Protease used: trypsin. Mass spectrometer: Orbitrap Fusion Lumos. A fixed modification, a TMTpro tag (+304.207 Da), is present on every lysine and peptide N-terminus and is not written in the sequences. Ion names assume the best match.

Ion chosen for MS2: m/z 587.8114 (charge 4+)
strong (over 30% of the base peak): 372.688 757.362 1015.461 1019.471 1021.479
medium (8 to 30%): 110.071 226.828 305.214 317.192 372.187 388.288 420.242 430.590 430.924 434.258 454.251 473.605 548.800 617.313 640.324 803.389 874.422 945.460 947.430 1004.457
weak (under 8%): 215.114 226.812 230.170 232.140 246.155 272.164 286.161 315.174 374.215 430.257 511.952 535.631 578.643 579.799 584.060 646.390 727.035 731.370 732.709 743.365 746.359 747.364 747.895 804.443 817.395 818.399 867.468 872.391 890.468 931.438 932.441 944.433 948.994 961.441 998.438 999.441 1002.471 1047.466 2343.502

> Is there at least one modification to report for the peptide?
No modification to report.

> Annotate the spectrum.
246.155 y2 +AR, 317.192 y3 +A, 454.251 y4 +H, 617.313 y5 +Y, 746.359 y6 +E, 817.395 y7 +A, 931.438 y8 +N, 434.258 b1 +E, 286.161 b2++ +H, 743.365 b4 +GD, 372.187 b4++, 430.257 b6+++ +LK, 948.994 y14-H2O++, 110.071 immonium H, 305.214 tag ion, 430.590 b6+++ 13C, 430.924 b6+++ 13C2

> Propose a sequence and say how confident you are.
1) EHGDLKENAEYHAAR - confident, 99%
Looks chimeric with: DGYYAAGR/2 at m/z 588.80, with 232.140 y2, 374.215 y4, 640.324 b3, 757.362 y7, 803.389 b4, 874.422 b5, 945.460 b6